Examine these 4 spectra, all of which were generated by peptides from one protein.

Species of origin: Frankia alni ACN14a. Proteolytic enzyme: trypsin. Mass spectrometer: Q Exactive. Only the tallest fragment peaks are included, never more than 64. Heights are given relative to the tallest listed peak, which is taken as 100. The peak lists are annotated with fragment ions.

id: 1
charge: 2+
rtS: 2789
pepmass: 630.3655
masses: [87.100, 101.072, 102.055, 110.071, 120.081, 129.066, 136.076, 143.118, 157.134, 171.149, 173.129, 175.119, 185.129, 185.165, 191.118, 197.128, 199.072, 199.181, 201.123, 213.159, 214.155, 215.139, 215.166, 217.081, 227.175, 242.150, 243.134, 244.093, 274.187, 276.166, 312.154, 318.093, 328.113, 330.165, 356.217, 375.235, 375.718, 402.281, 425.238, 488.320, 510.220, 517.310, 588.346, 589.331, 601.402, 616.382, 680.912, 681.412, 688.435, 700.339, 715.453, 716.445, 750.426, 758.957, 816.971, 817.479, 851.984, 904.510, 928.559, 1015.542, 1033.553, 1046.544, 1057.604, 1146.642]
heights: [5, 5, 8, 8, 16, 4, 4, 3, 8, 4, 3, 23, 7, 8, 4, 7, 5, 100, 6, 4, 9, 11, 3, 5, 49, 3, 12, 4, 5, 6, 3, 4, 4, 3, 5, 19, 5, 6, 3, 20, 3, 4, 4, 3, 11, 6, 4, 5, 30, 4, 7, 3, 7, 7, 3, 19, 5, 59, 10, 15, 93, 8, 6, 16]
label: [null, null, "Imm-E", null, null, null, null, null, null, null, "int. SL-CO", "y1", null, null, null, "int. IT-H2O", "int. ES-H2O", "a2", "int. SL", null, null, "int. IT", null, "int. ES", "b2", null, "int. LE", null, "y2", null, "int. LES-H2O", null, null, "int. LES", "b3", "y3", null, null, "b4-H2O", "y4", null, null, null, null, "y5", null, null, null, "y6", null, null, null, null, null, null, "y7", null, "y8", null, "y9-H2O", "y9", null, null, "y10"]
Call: ILESESLITVR 0.99

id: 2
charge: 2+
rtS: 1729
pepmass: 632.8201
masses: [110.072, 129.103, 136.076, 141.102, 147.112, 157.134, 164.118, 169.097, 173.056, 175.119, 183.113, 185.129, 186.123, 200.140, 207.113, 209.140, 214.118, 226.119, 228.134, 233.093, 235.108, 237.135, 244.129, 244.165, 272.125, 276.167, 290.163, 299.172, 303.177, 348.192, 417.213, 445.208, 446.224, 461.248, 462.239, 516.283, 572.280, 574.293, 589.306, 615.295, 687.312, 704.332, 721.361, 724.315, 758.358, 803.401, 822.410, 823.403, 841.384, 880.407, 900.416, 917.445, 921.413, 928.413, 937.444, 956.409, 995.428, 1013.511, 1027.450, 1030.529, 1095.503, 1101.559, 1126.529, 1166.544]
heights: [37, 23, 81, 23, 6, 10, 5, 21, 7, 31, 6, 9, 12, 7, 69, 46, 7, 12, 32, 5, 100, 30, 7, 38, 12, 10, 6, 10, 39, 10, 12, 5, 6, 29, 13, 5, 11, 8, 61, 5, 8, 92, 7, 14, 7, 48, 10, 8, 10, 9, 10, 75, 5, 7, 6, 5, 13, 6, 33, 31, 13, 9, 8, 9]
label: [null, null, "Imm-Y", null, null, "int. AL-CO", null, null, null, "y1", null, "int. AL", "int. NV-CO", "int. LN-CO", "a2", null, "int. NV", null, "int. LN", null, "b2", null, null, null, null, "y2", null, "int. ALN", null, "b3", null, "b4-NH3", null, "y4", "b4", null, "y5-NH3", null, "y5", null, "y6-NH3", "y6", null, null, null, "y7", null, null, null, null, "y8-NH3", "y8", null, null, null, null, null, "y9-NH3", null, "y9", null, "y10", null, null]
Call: YALNVDQGQTR 0.99
Another precursor seems to contribute: DGVDGVYDSDPK (2+), giving 147.112 = y1; 173.056 = b2; 244.165 = y2; 272.125 = b3; 446.224 = y4; 724.315 = y6; 880.407 = y8; 995.428 = y9

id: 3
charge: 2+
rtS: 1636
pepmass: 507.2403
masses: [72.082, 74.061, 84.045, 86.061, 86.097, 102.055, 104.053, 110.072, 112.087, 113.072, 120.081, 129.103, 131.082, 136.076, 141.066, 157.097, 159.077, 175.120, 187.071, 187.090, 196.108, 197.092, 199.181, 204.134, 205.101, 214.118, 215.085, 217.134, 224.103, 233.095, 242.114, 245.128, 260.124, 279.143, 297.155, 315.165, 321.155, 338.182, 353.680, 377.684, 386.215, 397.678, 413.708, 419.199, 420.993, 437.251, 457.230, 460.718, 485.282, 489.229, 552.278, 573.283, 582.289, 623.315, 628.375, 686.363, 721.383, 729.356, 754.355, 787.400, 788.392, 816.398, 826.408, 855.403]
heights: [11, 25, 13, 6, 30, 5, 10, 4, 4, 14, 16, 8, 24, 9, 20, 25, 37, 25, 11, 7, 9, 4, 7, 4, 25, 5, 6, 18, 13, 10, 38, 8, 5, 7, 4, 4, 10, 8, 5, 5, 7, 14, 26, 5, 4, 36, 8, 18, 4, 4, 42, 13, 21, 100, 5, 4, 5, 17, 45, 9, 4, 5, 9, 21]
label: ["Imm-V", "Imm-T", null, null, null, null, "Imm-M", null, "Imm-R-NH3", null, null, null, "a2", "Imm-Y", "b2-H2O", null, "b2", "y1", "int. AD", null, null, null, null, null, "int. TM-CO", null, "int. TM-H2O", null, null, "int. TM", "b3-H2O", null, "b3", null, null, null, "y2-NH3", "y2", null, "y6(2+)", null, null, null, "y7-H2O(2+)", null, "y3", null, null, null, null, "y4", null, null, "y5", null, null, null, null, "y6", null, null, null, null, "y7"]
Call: GTTMADVYR 0.99

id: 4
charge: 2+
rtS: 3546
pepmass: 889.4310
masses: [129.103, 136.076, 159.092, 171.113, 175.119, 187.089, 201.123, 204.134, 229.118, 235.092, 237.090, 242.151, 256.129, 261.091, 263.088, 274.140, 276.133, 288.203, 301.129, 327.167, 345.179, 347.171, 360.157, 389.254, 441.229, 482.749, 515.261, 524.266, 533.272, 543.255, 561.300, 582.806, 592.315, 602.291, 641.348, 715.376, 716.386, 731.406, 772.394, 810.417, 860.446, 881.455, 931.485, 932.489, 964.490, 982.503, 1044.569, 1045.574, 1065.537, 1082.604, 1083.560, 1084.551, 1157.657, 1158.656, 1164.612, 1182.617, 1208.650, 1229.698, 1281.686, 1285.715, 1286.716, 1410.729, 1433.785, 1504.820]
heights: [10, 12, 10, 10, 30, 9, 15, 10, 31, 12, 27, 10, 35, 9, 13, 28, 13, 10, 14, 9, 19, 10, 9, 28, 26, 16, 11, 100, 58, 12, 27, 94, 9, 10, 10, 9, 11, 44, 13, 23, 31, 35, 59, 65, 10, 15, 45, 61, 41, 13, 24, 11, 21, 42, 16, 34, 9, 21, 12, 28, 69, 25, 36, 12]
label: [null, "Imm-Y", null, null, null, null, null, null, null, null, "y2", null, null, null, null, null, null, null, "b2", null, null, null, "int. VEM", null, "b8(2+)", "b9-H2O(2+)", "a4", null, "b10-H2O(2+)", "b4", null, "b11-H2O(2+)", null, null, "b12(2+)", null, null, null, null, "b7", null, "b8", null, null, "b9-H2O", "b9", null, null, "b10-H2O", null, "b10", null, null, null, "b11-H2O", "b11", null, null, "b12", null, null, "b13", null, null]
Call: HYLEGPLATTVVEMMS 0.99
Another precursor seems to contribute: SSVAFGALLAEGIGDTIR (2+), giving 175.119 = y1; 274.140 = b3; 288.203 = y2; 345.179 = b4; 389.254 = y3; 561.300 = y5; 731.406 = y7; 860.446 = y8; 931.485 = y9; 1044.569 = y10; 1157.657 = y11; 1285.715 = y13

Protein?
GntR-family transcriptional regulator (FRAAL3126, Q0RL35).

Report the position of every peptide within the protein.
ILESESLITVR (60-70), GTTMADVYR (99-107), YALNVDQGQTR (187-197), HYLEGPLATTVVEMMS (236-251).

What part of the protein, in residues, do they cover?
19% of the sequence (47 out of 251 residues).